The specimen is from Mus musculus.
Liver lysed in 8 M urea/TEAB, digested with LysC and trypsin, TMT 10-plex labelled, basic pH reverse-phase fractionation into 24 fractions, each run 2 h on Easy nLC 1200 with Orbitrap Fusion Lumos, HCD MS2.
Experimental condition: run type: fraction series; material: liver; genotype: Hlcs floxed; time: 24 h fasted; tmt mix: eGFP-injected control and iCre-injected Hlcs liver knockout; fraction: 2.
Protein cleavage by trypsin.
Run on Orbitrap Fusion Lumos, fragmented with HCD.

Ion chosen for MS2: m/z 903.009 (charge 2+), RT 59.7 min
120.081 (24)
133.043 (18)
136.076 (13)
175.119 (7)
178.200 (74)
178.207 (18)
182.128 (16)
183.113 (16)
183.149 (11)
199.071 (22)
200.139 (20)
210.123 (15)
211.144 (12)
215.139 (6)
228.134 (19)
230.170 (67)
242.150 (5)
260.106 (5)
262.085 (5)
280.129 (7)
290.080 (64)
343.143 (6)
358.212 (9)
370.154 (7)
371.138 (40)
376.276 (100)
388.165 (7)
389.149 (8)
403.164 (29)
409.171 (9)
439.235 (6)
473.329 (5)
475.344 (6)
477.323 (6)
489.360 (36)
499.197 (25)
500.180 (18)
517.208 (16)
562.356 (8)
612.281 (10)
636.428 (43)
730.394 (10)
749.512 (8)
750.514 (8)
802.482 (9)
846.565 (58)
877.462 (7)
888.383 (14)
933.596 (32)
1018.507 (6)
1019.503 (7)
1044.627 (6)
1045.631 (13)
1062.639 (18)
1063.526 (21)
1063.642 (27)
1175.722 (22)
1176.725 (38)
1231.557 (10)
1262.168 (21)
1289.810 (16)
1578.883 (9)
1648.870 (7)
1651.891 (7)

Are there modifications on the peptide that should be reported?
Yes - carbamidomethylation on C3 and a TMT 6/10/11-plex tag on K13.

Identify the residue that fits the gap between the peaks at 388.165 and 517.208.
The step is 129.043; glutamate (E) has residue mass 129.043 and matches it.

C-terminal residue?
Lysine [K].

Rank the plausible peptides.
QVC[+57.0215]EIIESPLFLK[+229.1629]
Estimated probability: 0.99

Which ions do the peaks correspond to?
Imm-F	120.081
Imm-C(cam)	133.043
int(PL-CO)	183.149
a2	200.139
b2-H2O	210.123
int(PL)	211.144
b2	228.134
whole tag	230.170
int(VC[+57.0215])	260.106
int(C[+57.0215]E-CO)	262.085
int(C[+57.0215]E)	290.080
int(PLF)	358.212
b3-H2O	370.154
b3-NH3	371.138
y1	376.276
b3	388.165
int(VC[+57.0215]E)	389.149
int(C[+57.0215]EI)	403.164
y2	489.360
b4-H2O	499.197
b4-NH3	500.180
b4	517.208
b5-H2O	612.281
y3	636.428
y4	749.512
y5	846.565
y6	933.596
y7-H2O	1044.627
y7	1062.639
y8	1175.722

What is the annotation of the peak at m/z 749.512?
The annotation at m/z 749.512 is y4, which stands for the last 4 residues (LFLK), charge 1+.